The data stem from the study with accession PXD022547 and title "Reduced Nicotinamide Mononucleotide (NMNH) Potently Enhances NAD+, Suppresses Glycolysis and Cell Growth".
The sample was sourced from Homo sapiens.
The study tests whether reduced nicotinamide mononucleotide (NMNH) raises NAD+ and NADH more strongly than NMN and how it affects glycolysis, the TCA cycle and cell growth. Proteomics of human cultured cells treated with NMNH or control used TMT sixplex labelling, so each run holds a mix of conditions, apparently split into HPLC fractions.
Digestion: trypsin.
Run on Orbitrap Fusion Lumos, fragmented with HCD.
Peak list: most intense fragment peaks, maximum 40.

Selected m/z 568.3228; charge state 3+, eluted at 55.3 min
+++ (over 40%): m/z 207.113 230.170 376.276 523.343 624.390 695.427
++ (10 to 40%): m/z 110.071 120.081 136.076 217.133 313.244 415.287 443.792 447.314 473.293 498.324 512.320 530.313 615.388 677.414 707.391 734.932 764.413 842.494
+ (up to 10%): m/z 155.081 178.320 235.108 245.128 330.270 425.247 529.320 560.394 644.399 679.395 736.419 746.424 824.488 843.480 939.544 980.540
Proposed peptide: SFDK(tmt)GPFATFK(tmt)
Estimated probability: 99%
Modified residues: a TMT 6/10/11-plex tag on K4 and a TMT 6/10/11-plex tag on K11; Chemical formula: C76[13C]8H125N15[15N]2O20; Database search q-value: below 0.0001; Protein match: WD repeat-containing protein 82 (WDR82, Q6UXN9); Measured neutral mass: 1701.947 Da
Annotated peaks: {"y1": 376.276, "y2": 523.343, "y3": 624.390, "y4": 695.427, "y5": 842.494, "y6": 939.544, "y8²⁺": 677.414, "y9²⁺": 734.932, "b2": 235.108, "b4": 707.391, "b5": 764.413, "y5-H2O": 824.488, "a2": 207.113, "a4": 679.395, "a5": 736.419, "int. GP": 155.081, "int. PF-CO": 217.133, "int. PF": 245.128, "int. K(tmt)G": 415.287, "int. DK(tmt)": 473.293, "int. DK(tmt)G": 530.313, "imm(F)": 120.081, "cleaved tag": 230.170}